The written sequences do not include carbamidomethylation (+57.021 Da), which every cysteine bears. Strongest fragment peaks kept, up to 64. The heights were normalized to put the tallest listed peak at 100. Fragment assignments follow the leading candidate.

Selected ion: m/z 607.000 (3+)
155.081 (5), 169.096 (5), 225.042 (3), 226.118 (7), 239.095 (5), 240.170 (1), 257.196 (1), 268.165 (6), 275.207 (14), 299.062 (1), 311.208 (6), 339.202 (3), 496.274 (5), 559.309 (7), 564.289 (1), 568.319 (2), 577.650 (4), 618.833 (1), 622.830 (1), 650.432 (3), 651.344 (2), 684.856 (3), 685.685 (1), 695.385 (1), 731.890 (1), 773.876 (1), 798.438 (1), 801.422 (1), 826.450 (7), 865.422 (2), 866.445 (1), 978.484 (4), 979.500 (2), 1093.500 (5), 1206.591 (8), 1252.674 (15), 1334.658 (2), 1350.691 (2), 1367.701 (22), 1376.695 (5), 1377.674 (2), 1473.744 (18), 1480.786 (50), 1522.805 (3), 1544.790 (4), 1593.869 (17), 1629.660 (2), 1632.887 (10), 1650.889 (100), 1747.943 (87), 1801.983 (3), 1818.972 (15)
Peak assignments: 275.207 y2 +KK; 651.344 y6; 1252.674 y11; 1367.701 y12 +D; 1480.786 y13 +L; 1593.869 y14 +L; 1650.889 y15 +G; 1747.943 y16 +P; 169.096 b2 +AP; 226.118 b3 +G; 339.202 b4 +L; 1544.790 b15; 257.196 y2-H2O; 731.890 y13-H2O²⁺; 1632.887 y15-H2O; 311.208 a4; 1818.972 precursor; 155.081 int PG; 268.165 int PGL; 496.274 int PGLLD
Best candidate: APGLLDQIGRFFGGDKK
Match probability: 0.99
Alternatives: none close
PTMs: none
Measured neutral mass: 1817.978 Da
Order not shown by the fragments: Q7-F11, F12-D15

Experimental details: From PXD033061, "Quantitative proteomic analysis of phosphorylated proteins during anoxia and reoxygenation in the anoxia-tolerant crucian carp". Origin (species): Carassius carassius. Brain tissue lysed, acetone-precipitated, reduced, alkylated and trypsin-digested; phosphopeptides enriched on TiO2; nano-LC C18 50 cm, 180 min gradient; Q Exactive data-dependent top-10 HCD, label-free quantitation. Cleaved with trypsin. Spectrometer: Q Exactive.